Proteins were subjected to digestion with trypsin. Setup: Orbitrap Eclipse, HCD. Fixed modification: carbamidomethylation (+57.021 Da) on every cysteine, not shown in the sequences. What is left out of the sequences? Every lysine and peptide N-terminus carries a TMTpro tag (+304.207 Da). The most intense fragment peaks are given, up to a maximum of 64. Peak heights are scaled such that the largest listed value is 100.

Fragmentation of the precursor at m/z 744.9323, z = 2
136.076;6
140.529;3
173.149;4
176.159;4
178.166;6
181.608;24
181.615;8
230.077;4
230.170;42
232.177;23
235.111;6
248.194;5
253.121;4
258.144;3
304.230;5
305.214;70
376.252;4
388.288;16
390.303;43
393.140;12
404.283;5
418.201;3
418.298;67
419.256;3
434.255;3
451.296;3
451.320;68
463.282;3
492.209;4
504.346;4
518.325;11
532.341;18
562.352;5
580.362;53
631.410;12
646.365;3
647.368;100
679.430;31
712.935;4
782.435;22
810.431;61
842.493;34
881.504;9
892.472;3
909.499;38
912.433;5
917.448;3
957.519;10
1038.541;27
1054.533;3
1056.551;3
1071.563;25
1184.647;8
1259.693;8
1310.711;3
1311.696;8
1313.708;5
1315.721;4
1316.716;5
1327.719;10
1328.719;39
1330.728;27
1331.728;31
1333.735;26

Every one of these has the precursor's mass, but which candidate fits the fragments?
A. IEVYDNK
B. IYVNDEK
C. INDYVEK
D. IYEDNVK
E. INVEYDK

Candidate C, INDYVEK. Matched b and y ions by option: 4 for A, 6 for B, 12 for C, 4 for D and 7 for E.

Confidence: 99%
Peak assignments:
136.076,immonium Y
230.077,internal-ND
305.214,whole tag
390.303,a1
393.140,internal-NDY
418.298,b1
451.320,y1
492.209,internal-NDYV
504.346,a2
532.341,b2
562.352,y2-H2O
580.362,y2
647.368,b3
679.430,y3
782.435,a4
810.431,b4
842.493,y4
881.504,a5
892.472,b5-NH3
909.499,b5
957.519,y5
1038.541,b6
1054.533,y6-NH3
1071.563,y6